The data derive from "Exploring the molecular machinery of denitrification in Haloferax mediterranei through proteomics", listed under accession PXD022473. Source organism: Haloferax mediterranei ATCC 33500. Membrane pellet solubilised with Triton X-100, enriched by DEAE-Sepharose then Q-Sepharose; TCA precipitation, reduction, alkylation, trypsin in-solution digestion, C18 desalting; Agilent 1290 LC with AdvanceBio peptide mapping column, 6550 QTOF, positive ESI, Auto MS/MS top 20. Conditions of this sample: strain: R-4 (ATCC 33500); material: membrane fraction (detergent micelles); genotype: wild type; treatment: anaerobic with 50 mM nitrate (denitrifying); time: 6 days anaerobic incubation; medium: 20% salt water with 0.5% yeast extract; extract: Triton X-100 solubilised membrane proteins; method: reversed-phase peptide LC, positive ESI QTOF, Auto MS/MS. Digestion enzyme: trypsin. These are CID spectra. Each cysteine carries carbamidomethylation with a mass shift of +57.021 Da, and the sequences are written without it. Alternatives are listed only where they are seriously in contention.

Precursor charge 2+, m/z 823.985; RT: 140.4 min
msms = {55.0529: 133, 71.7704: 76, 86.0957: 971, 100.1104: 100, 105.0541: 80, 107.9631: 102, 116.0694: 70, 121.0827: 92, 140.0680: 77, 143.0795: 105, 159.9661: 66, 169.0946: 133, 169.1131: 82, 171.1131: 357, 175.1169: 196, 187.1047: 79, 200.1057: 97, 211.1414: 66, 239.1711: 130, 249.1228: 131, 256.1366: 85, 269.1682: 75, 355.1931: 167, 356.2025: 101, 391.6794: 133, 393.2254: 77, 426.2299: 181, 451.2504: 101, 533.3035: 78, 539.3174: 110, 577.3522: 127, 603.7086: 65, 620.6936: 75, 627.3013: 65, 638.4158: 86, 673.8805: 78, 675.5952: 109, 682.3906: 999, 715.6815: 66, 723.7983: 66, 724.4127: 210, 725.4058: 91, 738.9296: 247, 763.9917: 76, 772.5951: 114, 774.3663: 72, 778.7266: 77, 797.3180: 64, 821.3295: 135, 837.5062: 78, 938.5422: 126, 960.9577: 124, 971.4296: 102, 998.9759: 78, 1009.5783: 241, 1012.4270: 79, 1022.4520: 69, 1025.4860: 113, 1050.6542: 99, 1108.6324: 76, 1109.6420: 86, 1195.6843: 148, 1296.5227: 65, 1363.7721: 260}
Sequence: GIIPASVATLFAIAFR
Assignment confidence: 0.99
Other contenders: none
Modified residues: none
Backbone bonds with an ion: 11 of 15
From protein: NAD-dependent epimerase/dehydratase family protein (kefC, I3R641)
Organism: Haloferax mediterranei
Observed mass: 1645.955 Da
Ions assigned:
mz,ion
86.0957,immonium L/I
171.1131,b_2
175.1169,y_1
393.2254,y_3
539.3174,b_6
577.3522,y_5
673.8805,y_13-NH3 2+
682.3906,y_13 2+
724.4127,y_6
738.9296,y_14 2+
837.5062,y_7
938.5422,y_8
1009.5783,y_9
1108.6324,y_10
1109.6420,y_10 isotope
1195.6843,y_11
1363.7721,y_13